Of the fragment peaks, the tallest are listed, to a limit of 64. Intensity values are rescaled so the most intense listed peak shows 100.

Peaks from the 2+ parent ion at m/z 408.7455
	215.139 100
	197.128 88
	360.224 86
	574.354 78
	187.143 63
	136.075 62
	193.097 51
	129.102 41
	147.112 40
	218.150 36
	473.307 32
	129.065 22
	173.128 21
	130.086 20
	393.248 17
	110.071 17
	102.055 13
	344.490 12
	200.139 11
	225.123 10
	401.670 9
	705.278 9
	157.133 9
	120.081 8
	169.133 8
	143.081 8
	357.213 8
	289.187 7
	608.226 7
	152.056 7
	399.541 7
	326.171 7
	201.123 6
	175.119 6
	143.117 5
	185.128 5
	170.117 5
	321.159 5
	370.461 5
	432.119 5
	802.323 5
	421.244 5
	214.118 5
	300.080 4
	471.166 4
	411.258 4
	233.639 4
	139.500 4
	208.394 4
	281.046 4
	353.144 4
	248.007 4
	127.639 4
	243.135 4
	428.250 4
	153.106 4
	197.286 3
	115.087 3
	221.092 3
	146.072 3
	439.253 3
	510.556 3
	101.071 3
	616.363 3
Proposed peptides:
1. EITIAAAK (prob. 0.99)
Formula: C36H65N9O12; Theoretical neutral mass: 815.4753 Da; Backbone bonds with an ion: 6 of 7; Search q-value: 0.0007; Protein: DNA-binding protein HU-beta (hupB, P0ACF6)
Fragment annotation:
m/z 215.14: a2
m/z 360.22: y4
m/z 574.35: y6
m/z 129.10: y1-H2O
m/z 147.11: y1
m/z 218.15: y2
m/z 473.31: y5
m/z 130.09: y1-NH3
m/z 102.06: a1
m/z 200.14: y2-H2O
m/z 225.12: b2-H2O
m/z 157.13: internal IA-CO
m/z 143.08: internal AA
m/z 357.21: internal TIAA
m/z 289.19: y3
m/z 326.17: b3-H2O
m/z 201.12: y2-NH3
m/z 185.13: internal IA
m/z 214.12: internal AAA
m/z 243.14: b2
m/z 115.09: internal AA-CO
m/z 439.25: b4-H2O

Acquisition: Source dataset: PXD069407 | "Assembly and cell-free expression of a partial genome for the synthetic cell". Sample conditions: material: cell-free expression reaction (PURE system); time: 16 h at 37 °C; extract: tryptic digest. Digestion enzyme: trypsin. These spectra were measured on Q Exactive.